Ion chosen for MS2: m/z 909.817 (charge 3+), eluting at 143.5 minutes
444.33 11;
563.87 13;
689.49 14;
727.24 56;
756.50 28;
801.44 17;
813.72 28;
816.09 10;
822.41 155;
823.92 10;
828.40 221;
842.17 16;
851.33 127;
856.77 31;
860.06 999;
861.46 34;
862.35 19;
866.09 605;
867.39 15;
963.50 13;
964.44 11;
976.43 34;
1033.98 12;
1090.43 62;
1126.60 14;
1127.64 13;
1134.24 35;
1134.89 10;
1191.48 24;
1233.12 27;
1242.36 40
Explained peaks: b13(2+) 976.43 | b15(2+) 1090.43 | b17(2+) 1191.48
Leading candidate: (tmt)-TLPAMGYYPEQIK(tmt)DLSDTIN - good, 90%
Elemental formula: C117[13C]8H197N25[15N]2O38S | Calculated monoisotopic mass: 2726.4243 Da | Intensity explained: 4% | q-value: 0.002 | Species: Paratrimastix pyriformis | Measured neutral mass: 2726.429 Da | Cleavage: one end was not made by the enzyme | Stretches of unproven order: T1-K13, D14-L15, S16-D17, T18-N20

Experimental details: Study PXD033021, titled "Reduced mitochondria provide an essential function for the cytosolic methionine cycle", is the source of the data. Biological source: Paratrimastix pyriformis. Experimental condition: material: cells; tmt channels: differential centrifugation subcellular fractions (LOPIT). The sample was digested using trypsin. The mass spectrometer used was Orbitrap Fusion, with CID as the fragmentation method. Fragment masses are of low resolution, good to about 0.5 m/z.